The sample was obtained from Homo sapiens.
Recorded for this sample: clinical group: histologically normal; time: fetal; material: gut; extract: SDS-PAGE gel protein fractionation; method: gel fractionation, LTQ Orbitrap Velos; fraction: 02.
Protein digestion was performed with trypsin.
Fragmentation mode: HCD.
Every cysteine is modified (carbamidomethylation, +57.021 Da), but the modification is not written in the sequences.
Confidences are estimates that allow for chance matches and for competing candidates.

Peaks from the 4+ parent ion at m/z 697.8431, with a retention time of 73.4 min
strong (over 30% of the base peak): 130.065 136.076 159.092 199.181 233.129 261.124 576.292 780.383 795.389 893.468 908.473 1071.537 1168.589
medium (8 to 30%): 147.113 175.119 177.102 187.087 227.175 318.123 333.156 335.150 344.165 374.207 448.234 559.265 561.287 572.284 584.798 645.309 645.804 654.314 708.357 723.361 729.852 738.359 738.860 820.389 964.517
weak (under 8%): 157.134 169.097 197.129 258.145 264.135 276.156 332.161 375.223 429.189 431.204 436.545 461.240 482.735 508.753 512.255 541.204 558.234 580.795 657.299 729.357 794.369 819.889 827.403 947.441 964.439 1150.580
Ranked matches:
* QYHEVIGHPVM(+15.99)PAYWALGFQLCR [firm]
Modifications: oxidation on M11 | Formula: C129H186N34O32S2 | Calculated monoisotopic mass: 2787.3414 Da | Error: +0.7 ppm | Stretches of unproven order: Q1-H3, I6-G7, P9-V10, P12-A13, W15-A16
Labelled peaks:
780.38 y6
159.09 imm. W
136.08 imm. Y
576.29 y4
893.47 y7
654.31 b11^2
723.36 y5
645.80 b11-17^2
448.23 y3
175.12 y1
645.31 b11-18^2
729.85 b13-17^2
335.15 y2
344.17 PVM(+15.99) internal
318.12 y2-17
333.16 GFQ internal
738.36 b13^2
820.39 b14^2+i
559.27 y4-17
572.28 b10-17^2
541.20 b4-17
169.10 PA internal
482.74 b8^2
657.30 b5
197.13 PV internal
1150.58 y9
558.23 b4
947.44 b8-17
332.16 PAY internal
436.55 b11^3
512.26 PVM(+15.99)PA internal
264.14 a2
429.19 b3
819.89 b14^2
580.80 b10^2
431.20 y3-17
827.40 b7
729.36 b13-18^2